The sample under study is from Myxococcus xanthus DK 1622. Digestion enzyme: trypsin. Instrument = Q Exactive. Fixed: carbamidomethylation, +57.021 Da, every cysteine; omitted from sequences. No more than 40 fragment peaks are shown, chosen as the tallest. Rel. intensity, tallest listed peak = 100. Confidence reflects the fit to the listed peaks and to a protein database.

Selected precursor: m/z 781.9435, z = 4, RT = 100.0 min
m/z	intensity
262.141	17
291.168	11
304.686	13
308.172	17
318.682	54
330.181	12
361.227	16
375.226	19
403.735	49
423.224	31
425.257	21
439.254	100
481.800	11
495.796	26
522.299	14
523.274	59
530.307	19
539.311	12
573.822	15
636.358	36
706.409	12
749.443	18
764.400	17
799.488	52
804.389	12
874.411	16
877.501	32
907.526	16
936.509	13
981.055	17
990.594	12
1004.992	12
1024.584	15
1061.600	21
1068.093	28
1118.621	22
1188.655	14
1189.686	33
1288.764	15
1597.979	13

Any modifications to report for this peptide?
No modification to report.

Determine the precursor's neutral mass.
Taking the proton mass 1.00728 off the m/z and then multiplying by 4 gives 3123.745 Da.

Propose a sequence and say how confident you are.
TRQHLIGALSSFTDPVLVKQNLALVFEK
Chance of being right: 99%
Alternative assignments: nothing close

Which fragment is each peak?
439.254 b(8)²⁺, 523.274 b(4), 318.682 b(5)²⁺, 799.488 y(14)²⁺, 403.735 b(7)²⁺, 636.358 b(5), 1189.686 y(10), 877.501 b(8), 423.224 y(3), 1068.093 y(19)²⁺, 495.796 b(9)²⁺, 1061.600 y(9), 530.307 b(10)-H2O²⁺, 375.226 b(6)²⁺, 749.443 b(6), 981.055 y(17)²⁺, 764.400 b(14)²⁺, 262.141 b(4)²⁺, 907.526 y(16)²⁺, 573.822 b(11)-H2O²⁺, 1288.764 y(11), 1024.584 y(18)²⁺, 1188.655 y(22)²⁺, 1597.979 y(14), 706.409 y(6), 990.594 b(9), 539.311 b(10)²⁺

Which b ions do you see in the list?
b4, b5, b6, b7, b8, b9, b10 and b14.

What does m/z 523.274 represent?
m/z 523.274: b(4), the first 4 residues (TRQH), charge 1+.